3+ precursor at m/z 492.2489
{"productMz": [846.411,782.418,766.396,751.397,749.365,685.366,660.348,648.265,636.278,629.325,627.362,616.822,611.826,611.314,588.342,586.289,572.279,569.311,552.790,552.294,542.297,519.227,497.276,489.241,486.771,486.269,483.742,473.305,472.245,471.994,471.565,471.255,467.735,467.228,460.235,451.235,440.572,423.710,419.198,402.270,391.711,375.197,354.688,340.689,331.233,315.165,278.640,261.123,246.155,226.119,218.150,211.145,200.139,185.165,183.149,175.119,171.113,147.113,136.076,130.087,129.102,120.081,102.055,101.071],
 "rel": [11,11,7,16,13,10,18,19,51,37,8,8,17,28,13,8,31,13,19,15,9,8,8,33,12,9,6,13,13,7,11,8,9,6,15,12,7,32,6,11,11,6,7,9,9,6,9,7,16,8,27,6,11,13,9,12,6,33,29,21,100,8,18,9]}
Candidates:
1. AKAEAASPLM(ox)NEAR	99%
Modifications: oxidation on M10
Chemical formula: C60H103N19O22S
Precursor error: +0.2 ppm
Intensity explained: 37%
Bond coverage: 10 of 13
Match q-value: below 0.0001
Precursor neutral mass: 1473.725 Da
Assignments: Imm-E = 102.06; y1 = 175.12; b2 = 200.14; y2 = 246.16; b7^2 = 315.17; b8-18^2 = 354.69; y3 = 375.20; y7-64^2 = 391.71; y7^2 = 423.71; y8^2 = 467.23; b5 = 471.26; y4 = 489.24; b6 = 542.30; y5-64 = 572.28; b7-18 = 611.31; b7 = 629.33; y5 = 636.28; y6-64 = 685.37; y6 = 749.37; y7-64 = 782.42; y7 = 846.41
Probable co-eluting peptide: M(ox)EKNEPTQNKYDAALAK/4 at m/z 492.49, with y1 = 147.11; y2 = 218.15; y3 = 331.23; y4 = 402.27; y5 = 473.31; b4 = 519.23; b5 = 648.27; y7 = 751.40

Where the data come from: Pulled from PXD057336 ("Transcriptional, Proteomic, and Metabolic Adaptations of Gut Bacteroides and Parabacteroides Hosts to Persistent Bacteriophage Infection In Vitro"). The digestion used trypsin. Fragment spectra were generated by HCD and measured on Orbitrap Exploris 480.